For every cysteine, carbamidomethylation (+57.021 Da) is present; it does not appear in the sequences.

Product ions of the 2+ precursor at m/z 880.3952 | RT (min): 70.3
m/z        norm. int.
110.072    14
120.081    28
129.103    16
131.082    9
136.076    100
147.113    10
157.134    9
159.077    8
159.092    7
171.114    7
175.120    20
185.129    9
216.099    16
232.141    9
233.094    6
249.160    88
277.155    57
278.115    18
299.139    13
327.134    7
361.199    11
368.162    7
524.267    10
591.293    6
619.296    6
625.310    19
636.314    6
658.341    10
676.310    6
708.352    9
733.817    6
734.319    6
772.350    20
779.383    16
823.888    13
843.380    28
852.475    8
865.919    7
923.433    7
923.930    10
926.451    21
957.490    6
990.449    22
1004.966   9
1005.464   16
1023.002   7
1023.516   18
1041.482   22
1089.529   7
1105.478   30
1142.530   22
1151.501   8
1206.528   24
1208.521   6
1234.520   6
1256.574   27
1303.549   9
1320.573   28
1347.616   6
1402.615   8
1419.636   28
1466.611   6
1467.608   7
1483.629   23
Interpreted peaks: 120.081 = immonium F | 136.076 = immonium Y | 159.092 = immonium W | 175.120 = y1 | 216.099 = internal NT | 249.160 = a2 | 277.155 = b2 | 278.115 = internal YN | 299.139 = internal YY-CO | 327.134 = internal YY | 361.199 = y2 | 524.267 = y3 | 625.310 = y4 | 708.352 = y5-CH4SO | 733.817 = y11-NH3²⁺ | 734.319 = y11-NH3²⁺ 13C | 772.350 = y5 | 779.383 = y6-CH4SO | 843.380 = y6 | 926.451 = y7-CH4SO | 990.449 = y7 | 1041.482 = y8-CH4SO | 1105.478 = y8 | 1142.530 = y9-CH4SO | 1206.528 = y9 | 1256.574 = y10-CH4SO | 1303.549 = y10-NH3 | 1320.573 = y10 | 1419.636 = y11-CH4SO | 1466.611 = y11-NH3 | 1467.608 = y11-NH3 13C | 1483.629 = y11
Top hit: IYYNTDFAM(ox)TYWR
P(correct): 99%
Other possibilities: -
Modifications: oxidation on M9
Calculated monoisotopic mass: 1758.7712 Da
Intensity explained: 73%
Bond coverage: 11 of 12
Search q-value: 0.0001

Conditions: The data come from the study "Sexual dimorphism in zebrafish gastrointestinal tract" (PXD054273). Organism of origin: Danio rerio. The sample: material: gastrointestinal tract. The digesting enzyme was trypsin. Setup: Q Exactive HF, HCD.